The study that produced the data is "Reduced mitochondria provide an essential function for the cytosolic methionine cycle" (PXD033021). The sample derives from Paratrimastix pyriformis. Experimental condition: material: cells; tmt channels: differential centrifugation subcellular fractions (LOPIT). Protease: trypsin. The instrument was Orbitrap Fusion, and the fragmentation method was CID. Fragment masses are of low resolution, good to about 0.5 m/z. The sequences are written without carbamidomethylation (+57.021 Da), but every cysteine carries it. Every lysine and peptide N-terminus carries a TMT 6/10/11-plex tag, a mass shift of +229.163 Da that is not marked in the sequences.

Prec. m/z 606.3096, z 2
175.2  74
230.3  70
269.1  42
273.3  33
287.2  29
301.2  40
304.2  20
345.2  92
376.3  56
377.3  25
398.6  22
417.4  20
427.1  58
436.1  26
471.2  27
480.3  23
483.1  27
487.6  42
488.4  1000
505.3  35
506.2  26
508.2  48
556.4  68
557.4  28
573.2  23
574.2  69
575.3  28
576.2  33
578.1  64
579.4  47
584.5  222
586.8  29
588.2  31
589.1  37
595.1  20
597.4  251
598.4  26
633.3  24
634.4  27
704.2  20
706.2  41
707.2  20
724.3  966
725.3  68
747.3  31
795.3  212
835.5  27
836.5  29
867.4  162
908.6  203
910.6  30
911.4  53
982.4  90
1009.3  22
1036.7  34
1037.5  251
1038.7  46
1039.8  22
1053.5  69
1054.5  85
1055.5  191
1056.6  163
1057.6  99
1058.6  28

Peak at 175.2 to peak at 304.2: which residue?
Here the gap is 129.0, a match for glutamate (E) with its residue mass of 129.0.

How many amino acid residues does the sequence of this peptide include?
It has 8 residues.

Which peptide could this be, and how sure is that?
DYTDAIER
Match probability: 99%

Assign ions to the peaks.
175.2 [y1]; 287.2 [y2-NH3]; 304.2 [y2]; 345.2 [b1]; 471.2 [y4-NH3]; 480.3 [a2]; 488.4 [y4]; 508.2 [b2]; 597.4 [prec-H2O++]; 706.2 [b4-H2O]; 707.2 [b4-H2O iso1]; 724.3 [b4]; 725.3 [b4 iso1]; 795.3 [b5]; 867.4 [y7]; 908.6 [b6]; 1037.5 [b7]

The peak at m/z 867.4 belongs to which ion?
m/z 867.4 is y7: the last 7 residues (YTDAIER), charge 1+.

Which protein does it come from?
Hydrolase (PAPYR_2805, A0ABQ8UR22), residues 96 to 103.

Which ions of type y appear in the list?
y1, y2, y4 and y7.

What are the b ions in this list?
b1, b2, b4, b5, b6 and b7.